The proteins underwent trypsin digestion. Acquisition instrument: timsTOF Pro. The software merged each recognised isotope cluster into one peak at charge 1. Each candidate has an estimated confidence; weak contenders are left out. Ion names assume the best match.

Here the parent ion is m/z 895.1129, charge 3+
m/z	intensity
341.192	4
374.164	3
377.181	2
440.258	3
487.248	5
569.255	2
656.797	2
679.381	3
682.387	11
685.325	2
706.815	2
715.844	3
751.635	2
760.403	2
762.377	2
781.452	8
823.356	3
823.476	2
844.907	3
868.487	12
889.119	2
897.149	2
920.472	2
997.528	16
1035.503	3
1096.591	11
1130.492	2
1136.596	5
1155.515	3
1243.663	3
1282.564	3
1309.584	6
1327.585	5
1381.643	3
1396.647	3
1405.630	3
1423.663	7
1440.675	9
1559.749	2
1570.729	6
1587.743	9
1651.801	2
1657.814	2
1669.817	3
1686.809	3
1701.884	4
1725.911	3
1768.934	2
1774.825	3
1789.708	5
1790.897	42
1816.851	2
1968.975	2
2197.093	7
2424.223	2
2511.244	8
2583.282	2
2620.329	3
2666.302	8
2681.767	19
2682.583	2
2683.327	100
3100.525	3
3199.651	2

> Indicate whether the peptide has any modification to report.
Yes. Present: oxidation on M10.

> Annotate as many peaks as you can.
precursor 2683.327, y9 997.528, y8 868.487, y10 1096.591, y6 682.387, b13 1440.675, b14 1587.743, y22 2511.244, y7 781.452, y19 2197.093, b13-NH3 1423.663, b12-H2O 1309.584, b14-NH3 1570.729, b5 487.248, b12 1327.585, y3 341.192, y15 1701.884, b15 1686.809, b4 374.164, y4 440.258, y11 1243.663, a14 1559.749, precursor-H2O^3 889.119, y21 2424.223

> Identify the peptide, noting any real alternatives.
ATSNLTQEHM(ox)PTLFVESVLEVHGK - high, 90%

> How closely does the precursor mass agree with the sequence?
Calculated m/z: 895.1180; error: -5.8 ppm.

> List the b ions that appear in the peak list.
b4, b5, b12, b13, b14 and b15.